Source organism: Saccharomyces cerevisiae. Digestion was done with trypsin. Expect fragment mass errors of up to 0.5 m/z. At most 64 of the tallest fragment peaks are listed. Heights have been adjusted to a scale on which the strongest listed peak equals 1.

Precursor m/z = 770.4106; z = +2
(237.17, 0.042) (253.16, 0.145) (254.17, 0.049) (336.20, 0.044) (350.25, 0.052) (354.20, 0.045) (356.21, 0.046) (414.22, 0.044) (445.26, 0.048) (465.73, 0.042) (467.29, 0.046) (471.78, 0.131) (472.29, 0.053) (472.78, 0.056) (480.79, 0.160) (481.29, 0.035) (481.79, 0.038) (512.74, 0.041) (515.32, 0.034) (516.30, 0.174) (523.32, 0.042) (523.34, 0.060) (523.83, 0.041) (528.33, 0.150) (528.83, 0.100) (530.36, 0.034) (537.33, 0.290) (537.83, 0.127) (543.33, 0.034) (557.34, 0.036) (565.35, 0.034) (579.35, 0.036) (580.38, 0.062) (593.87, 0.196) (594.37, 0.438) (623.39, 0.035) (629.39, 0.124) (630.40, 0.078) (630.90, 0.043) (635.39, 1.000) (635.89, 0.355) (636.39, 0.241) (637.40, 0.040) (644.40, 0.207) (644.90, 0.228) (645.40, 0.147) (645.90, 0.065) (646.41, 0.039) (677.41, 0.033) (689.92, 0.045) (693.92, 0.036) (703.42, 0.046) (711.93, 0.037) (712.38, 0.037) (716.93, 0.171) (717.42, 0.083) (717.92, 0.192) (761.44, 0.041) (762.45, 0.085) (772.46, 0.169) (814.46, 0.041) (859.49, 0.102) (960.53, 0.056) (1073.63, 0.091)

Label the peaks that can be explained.
| m/z | ion |
|---|---|
| 253.16 | y2 |
| 336.20 | y3-H2O |
| 354.20 | y3 |
| 467.29 | y4 |
| 480.79 | b8^2 |
| 516.30 | b4 |
| 537.33 | b9^2 |
| 580.38 | y5 |
| 593.87 | b10^2 |
| 629.39 | b5 |
| 635.39 | b11-H2O^2 |
| 644.40 | b11^2 |
| 712.38 | b6-H2O |
| 761.44 | p-H2O^2 |
| 859.49 | b7 |
| 960.53 | b8 |
| 1073.63 | b9 |

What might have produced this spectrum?
IQHHITETILTYA
ID confidence: 99%